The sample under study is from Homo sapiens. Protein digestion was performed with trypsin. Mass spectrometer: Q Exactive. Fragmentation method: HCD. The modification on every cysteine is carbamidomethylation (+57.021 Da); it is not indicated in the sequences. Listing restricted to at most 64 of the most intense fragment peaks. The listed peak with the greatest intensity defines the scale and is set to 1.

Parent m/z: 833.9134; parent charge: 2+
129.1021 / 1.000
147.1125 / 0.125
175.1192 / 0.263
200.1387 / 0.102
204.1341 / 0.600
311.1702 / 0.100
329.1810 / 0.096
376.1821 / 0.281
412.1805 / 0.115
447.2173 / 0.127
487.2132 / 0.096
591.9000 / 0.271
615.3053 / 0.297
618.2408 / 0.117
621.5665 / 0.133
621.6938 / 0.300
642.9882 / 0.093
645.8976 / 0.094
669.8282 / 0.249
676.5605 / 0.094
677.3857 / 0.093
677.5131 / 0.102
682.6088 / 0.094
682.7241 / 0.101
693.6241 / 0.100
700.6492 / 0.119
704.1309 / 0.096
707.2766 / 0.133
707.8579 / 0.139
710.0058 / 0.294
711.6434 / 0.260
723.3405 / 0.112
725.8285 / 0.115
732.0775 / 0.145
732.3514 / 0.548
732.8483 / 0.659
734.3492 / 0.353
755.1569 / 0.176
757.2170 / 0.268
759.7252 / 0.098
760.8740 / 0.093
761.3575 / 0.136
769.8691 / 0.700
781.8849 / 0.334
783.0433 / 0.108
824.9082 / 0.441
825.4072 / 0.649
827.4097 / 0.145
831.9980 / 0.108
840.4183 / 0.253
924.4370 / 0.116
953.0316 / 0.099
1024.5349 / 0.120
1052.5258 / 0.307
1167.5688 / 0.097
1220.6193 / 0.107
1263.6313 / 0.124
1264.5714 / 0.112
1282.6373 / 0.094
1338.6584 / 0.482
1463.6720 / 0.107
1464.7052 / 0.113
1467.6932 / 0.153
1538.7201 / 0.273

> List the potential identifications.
{"KAEGGGGGGRPGAPAAGDGK": 0.99}

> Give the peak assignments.
ion	m/z
y1-H2O	129.1021
y19^2	769.8691
b18^2 iso1	732.8483
precursor-NH3^2	825.4072
y2	204.1341
b18^2	732.3514
y17	1338.6584
precursor-H2O^2	824.9082
y18^2	734.3492
b13	1052.5258
y7	615.3053
y4	376.1821
y19	1538.7201
y10	840.4183
y17^2	669.8282
y18	1467.6932
b10	827.4097
y19-NH3^2	761.3575
y5	447.2173
y1	147.1125
y18-NH3^2	725.8285
PAAGD internal	412.1805
b18-H2O^2	723.3405
b15	1220.6193
b2	200.1387
b3-H2O	311.1702
b3	329.1810

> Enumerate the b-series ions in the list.
b2, b3, b10, b13, b15 and b18.

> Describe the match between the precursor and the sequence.
m/z calculated: 833.9164. Resulting error: -3.6 ppm.

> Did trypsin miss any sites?
n = 1; after K1.

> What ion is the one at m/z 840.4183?
m/z 840.4183, ion y10, the last 10 residues (PGAPAAGDGK), charge 1+.